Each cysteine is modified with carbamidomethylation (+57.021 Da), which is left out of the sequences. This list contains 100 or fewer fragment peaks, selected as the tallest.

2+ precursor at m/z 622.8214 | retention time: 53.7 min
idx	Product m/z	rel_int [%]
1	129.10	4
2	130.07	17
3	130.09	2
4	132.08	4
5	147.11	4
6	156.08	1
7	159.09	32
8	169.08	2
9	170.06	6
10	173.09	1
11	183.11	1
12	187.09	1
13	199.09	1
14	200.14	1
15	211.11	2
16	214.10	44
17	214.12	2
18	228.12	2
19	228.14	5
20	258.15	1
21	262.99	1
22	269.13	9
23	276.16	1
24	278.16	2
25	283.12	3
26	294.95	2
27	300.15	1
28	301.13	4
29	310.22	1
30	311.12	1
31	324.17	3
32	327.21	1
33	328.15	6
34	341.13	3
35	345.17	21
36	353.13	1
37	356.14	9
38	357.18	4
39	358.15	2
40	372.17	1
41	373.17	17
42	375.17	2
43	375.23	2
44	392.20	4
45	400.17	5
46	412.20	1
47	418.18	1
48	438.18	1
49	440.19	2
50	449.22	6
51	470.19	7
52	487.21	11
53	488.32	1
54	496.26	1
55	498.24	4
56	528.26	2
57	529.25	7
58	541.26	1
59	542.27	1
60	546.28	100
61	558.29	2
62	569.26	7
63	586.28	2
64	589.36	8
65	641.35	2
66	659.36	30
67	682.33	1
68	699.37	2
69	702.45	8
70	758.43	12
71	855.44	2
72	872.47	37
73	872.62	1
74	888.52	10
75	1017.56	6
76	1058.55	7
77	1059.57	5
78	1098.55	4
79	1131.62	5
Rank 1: WWNVLPGNMK (confidence 99%)
Calculated mass: 1243.6172 Da | Cleavages seen: 9 of 9 | Measured neutral mass: 1243.628 Da | Stretches of unproven order: none
Peak annotations:
- y5, 546.28
- y8, 872.47
- Imm-W, 159.09
- y6, 659.36
- a2, 345.17
- b2, 373.17
- y7, 758.43
- b3, 487.21
- internal-PGN, 269.13
- y9, 1058.55
- b4-NH3, 569.26
- y5-NH3, 529.25
- b3-NH3, 470.19
- y4, 449.22
- internal-PGNM, 400.17
- internal-WN, 301.13
- y3, 392.20
- y1-H2O, 129.10
- y1, 147.11
- b4, 586.28
- y8-NH3, 855.44
- y2, 278.16
- internal-NV, 214.12
- y1-NH3, 130.09
- a4, 558.29
- y3-NH3, 375.17
- b5, 699.37
- internal-VLP, 310.22
- b5-NH3, 682.33
- internal-NVL, 327.21

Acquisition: This sample is of Homo sapiens origin. For digestion, trypsin was used. Dissociation method: HCD.